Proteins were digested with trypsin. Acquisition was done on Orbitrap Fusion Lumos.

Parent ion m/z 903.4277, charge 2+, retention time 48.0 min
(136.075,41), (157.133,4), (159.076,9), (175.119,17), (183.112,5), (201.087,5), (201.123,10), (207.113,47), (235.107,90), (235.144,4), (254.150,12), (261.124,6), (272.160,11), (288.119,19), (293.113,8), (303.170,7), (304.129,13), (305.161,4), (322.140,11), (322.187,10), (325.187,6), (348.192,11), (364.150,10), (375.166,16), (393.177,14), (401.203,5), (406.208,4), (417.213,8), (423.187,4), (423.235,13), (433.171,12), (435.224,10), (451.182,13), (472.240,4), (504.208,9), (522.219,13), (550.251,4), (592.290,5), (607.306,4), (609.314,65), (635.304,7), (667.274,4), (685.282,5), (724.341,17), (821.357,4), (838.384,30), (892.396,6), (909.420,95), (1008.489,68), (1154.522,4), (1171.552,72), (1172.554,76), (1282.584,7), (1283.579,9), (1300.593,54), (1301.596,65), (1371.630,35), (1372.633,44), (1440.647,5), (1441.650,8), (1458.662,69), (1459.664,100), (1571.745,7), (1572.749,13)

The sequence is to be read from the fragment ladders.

Neutral mass 1804.841 Da (precursor m/z 903.4277, 2+).

Reading from the C-terminal end, the y series starts at water plus a proton (19.018):
y1 175.119: +156.101 = R
y2 322.187: +147.068 = F
y3 423.235: +101.048 = T
y4 609.314: +186.079 = W
y5 724.341: +115.027 = D
y6 838.384: +114.043 = N
y7 909.420: +71.036 = A
y8 1008.489: +99.069 = V
y9 1171.552: +163.063 = Y
y10 1300.593: +129.041 = E
y11 1371.630: +71.037 = A
y12 1458.662: +87.032 = S
y13 1571.745: +113.083 = L/I
From the final y ion to the whole peptide (MH+): 234.10 = a gap that could be A + Y, or F + S, or H + P

b ladder, read from the N-terminal end, beginning with a proton (1.007):
b2 235.107: +234.100 = a gap that could be A + Y, or F + S, or H + P
b3 348.192: +113.085 = L/I
b4 435.224: +87.032 = S
b6 635.304: +200.080 = a gap that could be A + E

Result: <234.100>LSAEYVANDWTFR, incomplete where a mass is shown. I and L are not distinguished.

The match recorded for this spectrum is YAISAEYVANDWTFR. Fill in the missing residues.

The gap of 234.100 is YA, calculated 234.100.
Calculated mass 1804.842 Da; observed 1804.841 Da.

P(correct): 0.99
Peak identities: 175.119 y1; 322.187 y2; 423.235 y3; 609.314 y4; 724.341 y5; 838.384 y6; 909.420 y7; 1008.489 y8; 1171.552 y9; 1300.593 y10; 1371.630 y11; 1458.662 y12; 1571.745 y13; 235.107 b2; 348.192 b3; 435.224 b4; 635.304 b6; 305.161 y2-17; 406.208 y3-17; 592.290 y4-17; 821.357 y6-17; 892.396 y7-17; 1154.522 y9-17; 1282.584 y10-18; 1283.579 y10-17; 1440.647 y12-18; 417.213 b4-18; 207.113 a2; 607.306 a6; 159.076 internal SA; 183.112 internal IS-18; 201.087 internal AE; 201.123 internal IS; 254.150 internal AIS-18; 272.160 internal AIS; 288.119 internal SAE; 293.113 internal EY; 364.150 internal AEY; 401.203 internal ISAE; 451.182 internal SAEY; 136.075 imm(Y); 1172.554 y9 iso1; 1301.596 y10 iso1; 1372.633 y11 iso1; 1441.650 y12-18 iso1; 1459.664 y12 iso1